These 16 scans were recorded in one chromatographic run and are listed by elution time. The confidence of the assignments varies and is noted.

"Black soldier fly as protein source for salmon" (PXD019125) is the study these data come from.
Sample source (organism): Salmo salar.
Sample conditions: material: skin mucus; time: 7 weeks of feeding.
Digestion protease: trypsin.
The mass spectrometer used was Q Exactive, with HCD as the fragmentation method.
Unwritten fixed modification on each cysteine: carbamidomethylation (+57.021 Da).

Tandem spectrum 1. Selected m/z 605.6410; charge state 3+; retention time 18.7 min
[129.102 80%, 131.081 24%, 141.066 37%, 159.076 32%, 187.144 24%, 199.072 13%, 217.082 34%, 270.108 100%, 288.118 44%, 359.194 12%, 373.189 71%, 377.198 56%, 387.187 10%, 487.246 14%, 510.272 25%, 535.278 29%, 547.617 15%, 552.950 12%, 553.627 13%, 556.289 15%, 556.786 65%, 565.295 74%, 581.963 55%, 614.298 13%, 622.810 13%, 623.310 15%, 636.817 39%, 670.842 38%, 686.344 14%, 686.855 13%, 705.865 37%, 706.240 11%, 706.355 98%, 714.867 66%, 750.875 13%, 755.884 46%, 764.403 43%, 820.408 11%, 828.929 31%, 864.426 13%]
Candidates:
- ASEVAIDIRDNERNGR | 90%
Annotation: 373.189 [y6++], 565.295 [y9++], 622.810 [y10++], 714.867 [y12++], 764.403 [y13++], 828.929 [y14++], 552.950 [y14+++], 581.963 [y15+++], 159.076 [b2], 288.118 [b3], 387.187 [b4], 686.344 [b7], 614.298 [y5-NH3], 556.289 [y9-H2O++], 556.786 [y9-NH3++], 670.842 [y11-NH3++], 705.865 [y12-H2O++], 706.355 [y12-NH3++], 755.884 [y13-NH3++], 820.408 [y14-NH3++], 141.066 [b2-H2O], 270.108 [b3-H2O], 131.081 [a2], 359.194 [a4], 199.072 [internal SE-H2O], 217.082 [internal SE], 623.310 [y10++ isotope]

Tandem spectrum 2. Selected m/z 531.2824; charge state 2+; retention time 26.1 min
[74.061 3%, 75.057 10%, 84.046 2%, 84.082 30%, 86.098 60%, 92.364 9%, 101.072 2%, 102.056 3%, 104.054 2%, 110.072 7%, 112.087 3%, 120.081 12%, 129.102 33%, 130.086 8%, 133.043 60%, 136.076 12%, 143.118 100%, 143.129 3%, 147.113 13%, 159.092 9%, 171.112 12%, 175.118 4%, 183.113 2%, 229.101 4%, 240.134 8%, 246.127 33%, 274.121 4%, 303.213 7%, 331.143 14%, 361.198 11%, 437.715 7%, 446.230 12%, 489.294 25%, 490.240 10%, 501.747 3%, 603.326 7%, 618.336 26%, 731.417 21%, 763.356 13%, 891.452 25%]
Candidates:
- GICIEWRK | 99%
Annotation: 147.113 [y1], 303.213 [y2], 489.294 [y3], 618.336 [y4], 731.417 [y5], 891.452 [y6], 446.230 [y6++], 171.112 [b2], 331.143 [b3], 129.102 [y1-H2O], 130.086 [y1-NH3], 437.715 [y6-NH3++], 143.118 [a2], 246.127 [internal IC-CO], 274.121 [internal IC], 84.046 [immonium E-H2O], 84.082 [immonium K-NH3], 86.098 [immonium L/I], 102.056 [immonium E], 112.087 [immonium R-NH3], 133.043 [immonium C(cam)], 159.092 [immonium W]

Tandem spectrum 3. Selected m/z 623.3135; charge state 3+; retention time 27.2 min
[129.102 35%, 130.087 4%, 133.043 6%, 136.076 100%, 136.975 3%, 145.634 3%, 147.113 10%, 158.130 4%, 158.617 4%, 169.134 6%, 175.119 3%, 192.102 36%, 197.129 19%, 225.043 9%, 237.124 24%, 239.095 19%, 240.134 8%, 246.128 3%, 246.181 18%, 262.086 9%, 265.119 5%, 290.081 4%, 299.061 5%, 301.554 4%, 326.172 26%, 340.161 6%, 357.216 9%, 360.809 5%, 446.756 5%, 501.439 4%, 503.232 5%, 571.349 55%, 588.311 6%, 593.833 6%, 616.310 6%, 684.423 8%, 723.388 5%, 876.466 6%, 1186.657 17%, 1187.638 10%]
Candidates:
- YTCEKPGGQYIPVEVK | 90%
Annotation: 147.113 [y1], 246.181 [y2], 571.349 [y5], 684.423 [y6], 1186.657 [y11], 593.833 [y11++], 265.119 [b2], 129.102 [y1-H2O], 130.087 [y1-NH3], 357.216 [y3-H2O], 237.124 [a2], 169.134 [internal PV-CO], 197.129 [internal PV], 262.086 [internal TC], 290.081 [internal CE], 326.172 [internal PVE], 340.161 [internal PGGQ], 616.310 [internal PGGQYI], 133.043 [immonium C(cam)], 136.076 [immonium Y]

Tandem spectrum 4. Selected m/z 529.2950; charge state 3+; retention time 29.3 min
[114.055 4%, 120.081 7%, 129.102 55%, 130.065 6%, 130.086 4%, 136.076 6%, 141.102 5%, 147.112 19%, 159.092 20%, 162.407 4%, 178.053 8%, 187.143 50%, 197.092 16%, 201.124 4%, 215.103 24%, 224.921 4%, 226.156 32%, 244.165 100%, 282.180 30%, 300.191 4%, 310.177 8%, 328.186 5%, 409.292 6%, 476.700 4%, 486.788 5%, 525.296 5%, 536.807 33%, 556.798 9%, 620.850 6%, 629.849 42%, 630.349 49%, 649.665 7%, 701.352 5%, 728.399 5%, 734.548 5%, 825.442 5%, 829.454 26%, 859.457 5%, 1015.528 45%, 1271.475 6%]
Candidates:
- [+42.0106]-ATLWTGERGSIKPK | 90%
Annotation: 147.112 [y1], 244.165 [y2], 536.807 [y10++], 629.849 [y11++], 114.055 [b1], 215.103 [b2], 328.186 [b3], 129.102 [y1-H2O], 130.086 [y1-NH3], 226.156 [y2-H2O], 728.399 [y13-NH3++], 197.092 [b2-H2O], 310.177 [b3-H2O], 300.191 [a3], 201.124 [internal SI], 159.092 [immonium W], 630.349 [y11++ isotope]

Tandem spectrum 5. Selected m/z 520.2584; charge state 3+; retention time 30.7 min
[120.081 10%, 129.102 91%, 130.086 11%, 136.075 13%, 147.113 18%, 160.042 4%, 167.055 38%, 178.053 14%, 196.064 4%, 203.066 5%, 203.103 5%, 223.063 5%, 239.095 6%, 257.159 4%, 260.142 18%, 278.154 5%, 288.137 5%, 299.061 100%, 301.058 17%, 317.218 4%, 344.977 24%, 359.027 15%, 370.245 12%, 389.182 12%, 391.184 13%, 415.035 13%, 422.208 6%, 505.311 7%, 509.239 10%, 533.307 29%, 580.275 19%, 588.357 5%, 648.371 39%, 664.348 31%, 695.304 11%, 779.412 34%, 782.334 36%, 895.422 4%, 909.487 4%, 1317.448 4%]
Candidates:
- KGALYMISDASGSMK | 99%
Annotation: 147.113 [y1], 278.154 [y2], 422.208 [y4], 509.239 [y5], 580.275 [y6], 695.304 [y7], 782.334 [y8], 895.422 [y9], 257.159 [b3], 370.245 [b4], 533.307 [b5], 664.348 [b6], 129.102 [y1-H2O], 130.086 [y1-NH3], 260.142 [y2-H2O], 120.081 [b3-H2O++], 505.311 [a5], 136.075 [immonium Y]

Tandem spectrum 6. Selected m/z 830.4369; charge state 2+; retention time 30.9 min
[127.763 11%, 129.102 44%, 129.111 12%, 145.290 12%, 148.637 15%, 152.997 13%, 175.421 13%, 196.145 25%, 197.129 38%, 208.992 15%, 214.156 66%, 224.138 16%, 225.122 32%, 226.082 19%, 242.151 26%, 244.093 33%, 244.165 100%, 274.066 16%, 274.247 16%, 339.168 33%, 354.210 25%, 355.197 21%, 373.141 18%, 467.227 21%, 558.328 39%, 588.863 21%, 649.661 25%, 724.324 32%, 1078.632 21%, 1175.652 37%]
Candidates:
- QLNEGQAYVVSVQPK | 90%
Annotation: 244.165 [y2], 558.328 [y5], 1175.652 [y11], 242.151 [b2], 129.102 [y1-H2O], 355.197 [y3-NH3], 224.138 [b2-H2O], 225.122 [b2-NH3], 339.168 [b3-NH3], 467.227 [b4-H2O], 724.324 [b7-NH3], 214.156 [a2], 226.082 [internal NE-H2O], 244.093 [internal NE]

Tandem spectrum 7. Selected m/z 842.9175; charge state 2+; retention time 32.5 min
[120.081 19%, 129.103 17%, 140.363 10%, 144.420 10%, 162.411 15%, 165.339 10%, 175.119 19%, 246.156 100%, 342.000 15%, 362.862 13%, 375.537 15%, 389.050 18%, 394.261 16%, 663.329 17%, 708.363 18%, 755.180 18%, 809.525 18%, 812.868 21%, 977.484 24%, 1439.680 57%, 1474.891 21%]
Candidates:
- GVFREATTDFTVDAR | 60%
Annotation: 175.119 [y1], 246.156 [y2], 708.363 [y6], 1439.680 [b13], 129.103 [a2], 120.081 [immonium F]

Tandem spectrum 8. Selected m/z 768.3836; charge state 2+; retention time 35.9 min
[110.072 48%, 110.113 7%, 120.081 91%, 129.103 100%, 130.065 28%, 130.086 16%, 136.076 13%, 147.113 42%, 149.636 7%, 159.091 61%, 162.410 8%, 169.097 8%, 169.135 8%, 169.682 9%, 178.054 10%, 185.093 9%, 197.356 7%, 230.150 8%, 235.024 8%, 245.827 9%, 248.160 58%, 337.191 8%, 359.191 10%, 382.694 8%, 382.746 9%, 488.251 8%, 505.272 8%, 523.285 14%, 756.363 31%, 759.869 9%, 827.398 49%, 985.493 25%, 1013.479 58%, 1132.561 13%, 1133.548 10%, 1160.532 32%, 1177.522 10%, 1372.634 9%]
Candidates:
- NQRDLEAWFQTK | 99%
Annotation: 147.113 [y1], 248.160 [y2], 523.285 [y4], 756.363 [b6], 827.398 [b7], 1013.479 [b8], 1160.532 [b9], 129.103 [y1-H2O], 130.086 [y1-NH3], 230.150 [y2-H2O], 359.191 [y3-NH3], 505.272 [y4-H2O], 1372.634 [b11-NH3], 759.869 [p-NH3++], 120.081 [immonium F], 159.091 [immonium W]

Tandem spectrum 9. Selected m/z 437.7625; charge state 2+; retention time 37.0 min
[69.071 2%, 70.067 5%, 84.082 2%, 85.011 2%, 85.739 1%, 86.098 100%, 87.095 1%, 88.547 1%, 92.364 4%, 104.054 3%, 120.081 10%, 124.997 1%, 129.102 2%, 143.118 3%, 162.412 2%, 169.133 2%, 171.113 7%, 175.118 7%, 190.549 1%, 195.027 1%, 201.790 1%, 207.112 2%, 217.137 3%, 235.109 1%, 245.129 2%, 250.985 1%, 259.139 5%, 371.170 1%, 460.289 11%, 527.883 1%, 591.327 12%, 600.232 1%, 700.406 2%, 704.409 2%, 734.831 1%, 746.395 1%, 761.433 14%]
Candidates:
- IGLMALTR | 98%
Annotation: 175.118 [y1], 460.289 [y4], 591.327 [y5], 704.409 [y6], 761.433 [y7], 171.113 [b2], 700.406 [b7], 259.139 [y2-NH3], 143.118 [a2], 86.098 [immonium L/I], 104.054 [immonium M]

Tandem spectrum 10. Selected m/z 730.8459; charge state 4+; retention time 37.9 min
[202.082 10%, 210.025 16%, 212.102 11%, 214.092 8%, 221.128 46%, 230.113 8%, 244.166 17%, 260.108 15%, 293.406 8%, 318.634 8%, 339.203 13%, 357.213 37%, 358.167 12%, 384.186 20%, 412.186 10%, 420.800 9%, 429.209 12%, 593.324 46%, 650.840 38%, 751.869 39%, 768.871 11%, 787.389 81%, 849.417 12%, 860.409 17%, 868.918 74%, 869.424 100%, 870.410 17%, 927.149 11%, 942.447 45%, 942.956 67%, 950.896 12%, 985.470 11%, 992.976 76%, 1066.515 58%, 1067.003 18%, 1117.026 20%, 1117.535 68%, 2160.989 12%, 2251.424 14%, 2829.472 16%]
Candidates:
- AGSNVMQTFTFYASDDKLENRGNAQR | 90%
Annotation: 593.324 [y10++], 650.840 [y11++], 751.869 [y13++], 787.389 [y14++], 868.918 [y15++], 942.447 [y16++], 992.976 [y17++], 1066.515 [y18++], 1117.026 [y19++], 429.209 [b5], 860.409 [y15-NH3++], 412.186 [b5-NH3], 202.082 [internal SN], 212.102 [internal QT-H2O], 230.113 [internal QT], 260.108 [internal MQ], 357.213 [internal DKL], 869.424 [y15++ isotope], 942.956 [y16++ isotope]

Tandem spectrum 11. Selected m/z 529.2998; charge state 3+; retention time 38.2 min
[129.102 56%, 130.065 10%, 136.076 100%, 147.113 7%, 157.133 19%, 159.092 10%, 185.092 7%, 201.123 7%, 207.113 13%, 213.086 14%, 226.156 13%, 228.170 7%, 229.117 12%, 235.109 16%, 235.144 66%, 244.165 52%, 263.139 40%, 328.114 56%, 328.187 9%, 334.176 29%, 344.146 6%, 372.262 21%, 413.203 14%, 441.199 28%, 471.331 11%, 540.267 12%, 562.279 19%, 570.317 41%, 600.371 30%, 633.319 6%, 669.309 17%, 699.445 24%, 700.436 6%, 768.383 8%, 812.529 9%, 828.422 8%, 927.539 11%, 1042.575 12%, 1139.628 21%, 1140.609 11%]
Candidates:
- VYALPDDLVEVKPK | 99%
Annotation: 147.113 [y1], 244.165 [y2], 372.262 [y3], 471.331 [y4], 600.371 [y5], 699.445 [y6], 812.529 [y7], 1042.575 [y9], 1139.628 [y10], 570.317 [y10++], 263.139 [b2], 334.176 [b3], 129.102 [y1-H2O], 226.156 [y2-H2O], 235.144 [a2], 185.092 [internal PD-CO], 201.123 [internal DL-CO], 207.113 [internal YA-CO], 213.086 [internal PD], 228.170 [internal VK], 229.117 [internal DL], 235.109 [internal YA], 328.114 [internal PDD], 328.187 [internal DLV], 344.146 [internal DDL], 441.199 [internal LPDD], 540.267 [internal PDDLV], 669.309 [internal PDDLVE], 136.076 [immonium Y]

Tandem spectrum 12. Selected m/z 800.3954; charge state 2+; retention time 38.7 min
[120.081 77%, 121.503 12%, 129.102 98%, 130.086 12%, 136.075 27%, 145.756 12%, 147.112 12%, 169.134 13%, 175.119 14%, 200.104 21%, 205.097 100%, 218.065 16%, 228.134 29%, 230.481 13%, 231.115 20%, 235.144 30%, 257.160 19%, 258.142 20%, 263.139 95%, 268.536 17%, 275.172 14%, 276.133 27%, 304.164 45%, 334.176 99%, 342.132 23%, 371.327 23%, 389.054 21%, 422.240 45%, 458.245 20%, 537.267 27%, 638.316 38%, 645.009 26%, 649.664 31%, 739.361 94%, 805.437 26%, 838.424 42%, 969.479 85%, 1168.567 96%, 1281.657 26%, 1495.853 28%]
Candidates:
- FGVQAQMVTTDFQK | 99%
Annotation: 147.112 [y1], 275.172 [y2], 422.240 [y3], 537.267 [y4], 638.316 [y5], 739.361 [y6], 838.424 [y7], 969.479 [y8], 1168.567 [y10], 205.097 [b2], 304.164 [b3], 129.102 [y1-H2O], 130.086 [y1-NH3], 257.160 [y2-H2O], 258.142 [y2-NH3], 200.104 [internal QA], 228.134 [internal VQ], 231.115 [internal MV], 276.133 [internal FQ], 120.081 [immonium F]

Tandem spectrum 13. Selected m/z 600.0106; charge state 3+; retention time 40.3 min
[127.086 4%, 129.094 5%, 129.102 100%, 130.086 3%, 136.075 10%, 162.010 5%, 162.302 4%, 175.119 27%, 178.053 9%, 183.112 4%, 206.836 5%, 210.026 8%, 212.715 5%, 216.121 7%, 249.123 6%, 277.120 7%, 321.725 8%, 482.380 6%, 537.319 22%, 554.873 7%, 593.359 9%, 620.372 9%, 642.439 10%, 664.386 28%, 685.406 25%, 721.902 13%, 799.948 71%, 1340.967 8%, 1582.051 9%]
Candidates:
- AKGVDENTIIDVLVRR | 90%
Annotation: 175.119 [y1], 642.439 [y5], 321.725 [y5++], 664.386 [y11++], 721.902 [y12++], 799.948 [y14++], 183.112 [b2-NH3]

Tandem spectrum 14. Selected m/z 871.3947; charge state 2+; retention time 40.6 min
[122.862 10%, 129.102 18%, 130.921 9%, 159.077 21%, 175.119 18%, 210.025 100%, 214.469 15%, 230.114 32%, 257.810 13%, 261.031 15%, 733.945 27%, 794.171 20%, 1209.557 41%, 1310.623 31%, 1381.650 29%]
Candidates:
- SAAMATGCEVELEFAR | 90%
Annotation: 175.119 [y1], 1209.557 [y10], 1381.650 [y12], 159.077 [b2], 230.114 [b3]

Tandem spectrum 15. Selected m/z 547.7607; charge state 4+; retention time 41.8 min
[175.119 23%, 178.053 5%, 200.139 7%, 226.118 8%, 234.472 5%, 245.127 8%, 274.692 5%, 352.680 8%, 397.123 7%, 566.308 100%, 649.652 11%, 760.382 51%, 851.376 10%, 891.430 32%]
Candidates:
- LGCHPQTGFADIMGHPFFR | 90%
Annotation: 175.119 [y1], 566.308 [y4], 760.382 [y6], 891.430 [y7], 851.376 [b8], 226.118 [internal PQ], 245.127 [internal PF]

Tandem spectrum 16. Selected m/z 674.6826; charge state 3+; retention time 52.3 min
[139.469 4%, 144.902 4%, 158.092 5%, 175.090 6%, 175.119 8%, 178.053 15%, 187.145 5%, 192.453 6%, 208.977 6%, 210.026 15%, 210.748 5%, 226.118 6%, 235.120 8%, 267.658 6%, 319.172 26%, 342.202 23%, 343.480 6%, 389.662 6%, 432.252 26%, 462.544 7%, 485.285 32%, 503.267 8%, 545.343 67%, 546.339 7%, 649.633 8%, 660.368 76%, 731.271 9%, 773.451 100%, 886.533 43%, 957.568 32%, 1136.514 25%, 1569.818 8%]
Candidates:
- AMKGFGTDEQAIIDLLGSR | 90%
Annotation: 175.119 [y1], 319.172 [y3], 432.252 [y4], 545.343 [y5], 660.368 [y6], 773.451 [y7], 886.533 [y8], 957.568 [y9], 1136.514 [b11], 158.092 [y1-NH3], 175.090 [a2], 342.202 [internal IID]